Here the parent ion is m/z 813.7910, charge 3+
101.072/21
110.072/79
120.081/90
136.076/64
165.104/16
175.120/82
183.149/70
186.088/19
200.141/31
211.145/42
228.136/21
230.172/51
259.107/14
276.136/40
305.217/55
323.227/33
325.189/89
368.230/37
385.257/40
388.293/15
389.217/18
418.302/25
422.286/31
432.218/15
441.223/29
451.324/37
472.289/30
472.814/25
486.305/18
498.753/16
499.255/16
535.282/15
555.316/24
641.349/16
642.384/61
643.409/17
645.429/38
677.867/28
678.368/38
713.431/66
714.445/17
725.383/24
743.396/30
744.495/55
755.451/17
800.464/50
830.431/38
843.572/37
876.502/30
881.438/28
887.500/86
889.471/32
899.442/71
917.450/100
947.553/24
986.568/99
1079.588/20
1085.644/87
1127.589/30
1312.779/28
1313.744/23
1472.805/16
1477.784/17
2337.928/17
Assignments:
m/z 136.076: imm. Y
m/z 175.120: y1
m/z 183.149: internal PI-CO
m/z 211.145: internal PI
m/z 228.136: y4-NH3++
m/z 305.217: whole tag
m/z 325.189: internal PIN
m/z 368.230: y3-NH3
m/z 385.257: y3
m/z 472.289: y4
m/z 555.316: b2
m/z 642.384: y6
m/z 713.431: y7
m/z 725.383: b4-H2O
m/z 743.396: b4
m/z 800.464: y8
m/z 830.431: b5
m/z 887.500: y9
m/z 899.442: b6-H2O
m/z 917.450: b6
m/z 986.568: y10
m/z 1085.644: y11
m/z 1127.589: b8
m/z 1312.779: y13
Plausible peptides:
* [TMTpro]-SYSTSSPINIVVSSAGLSPIR (firm)
Chemical formula: C101[13C]7H180N26[15N]2O35
Calculated mass: 2438.3341 Da
Source protein: Catenin delta-2 (Ctnnd2, O35927)
Location: 307-327
Measured neutral mass: 2438.351 Da
Stretches of unproven order: S1-Y2, S3-T4, P7-I8, N9-I10, G16-L17, P19-I20

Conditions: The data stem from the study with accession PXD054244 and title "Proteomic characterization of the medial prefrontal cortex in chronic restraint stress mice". Taxonomy: Mus musculus. Sample details: material: medial prefrontal cortex. The peptides result from digestion with trypsin. Mass spectrometer used: Orbitrap Fusion Lumos.